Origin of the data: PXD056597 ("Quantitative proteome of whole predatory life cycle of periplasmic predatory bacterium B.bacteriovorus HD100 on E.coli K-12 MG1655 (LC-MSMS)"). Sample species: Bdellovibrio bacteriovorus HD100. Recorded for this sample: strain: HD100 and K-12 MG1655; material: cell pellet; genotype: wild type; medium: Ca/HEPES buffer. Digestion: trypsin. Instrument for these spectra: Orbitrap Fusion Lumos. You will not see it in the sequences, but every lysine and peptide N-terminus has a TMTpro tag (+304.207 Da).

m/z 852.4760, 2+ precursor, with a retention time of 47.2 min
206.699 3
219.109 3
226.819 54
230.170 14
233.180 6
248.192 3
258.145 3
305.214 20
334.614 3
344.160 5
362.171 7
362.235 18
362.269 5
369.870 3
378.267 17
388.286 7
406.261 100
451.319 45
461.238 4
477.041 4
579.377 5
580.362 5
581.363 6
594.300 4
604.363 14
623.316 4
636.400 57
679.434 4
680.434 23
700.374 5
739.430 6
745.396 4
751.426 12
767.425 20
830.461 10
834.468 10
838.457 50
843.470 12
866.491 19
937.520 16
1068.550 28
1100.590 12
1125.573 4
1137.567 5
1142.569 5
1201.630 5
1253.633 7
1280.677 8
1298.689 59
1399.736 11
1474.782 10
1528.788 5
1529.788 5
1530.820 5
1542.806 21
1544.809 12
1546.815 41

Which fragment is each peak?
451.319 (y1 +K) | 579.377 (y2 +Q) | 636.400 (y3 +G) | 751.426 (y4 +D) | 838.457 (y5 +S) | 937.520 (y6 +V) | 1100.590 (y7 +Y) | 1201.630 (y8 +T) | 1298.689 (y9 +P) | 406.261 (b1 +T) | 604.363 (b3 +PT) | 767.425 (b4 +Y) | 866.491 (b5 +V) | 1068.550 (b7 +SD) | 1125.573 (b8 +G) | 1253.633 (b9 +Q) | 1280.677 (y9-H2O) | 378.267 (a1) | 739.430 (a4) | 843.470 (precursor-H2O++) | 344.160 (PTY-H2O internal) | 362.171 (PTY internal) | 461.238 (PTYV internal) | 305.214 (cleaved tag)

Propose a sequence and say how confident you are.
TPTYVSDGQK, probability 99%

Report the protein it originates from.
Uncharacterized protein (Bd3440, Q6MHU6), residues 230 to 239.

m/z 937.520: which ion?
It is y6 at m/z 937.520: the last 6 residues (VSDGQK), charge 1+.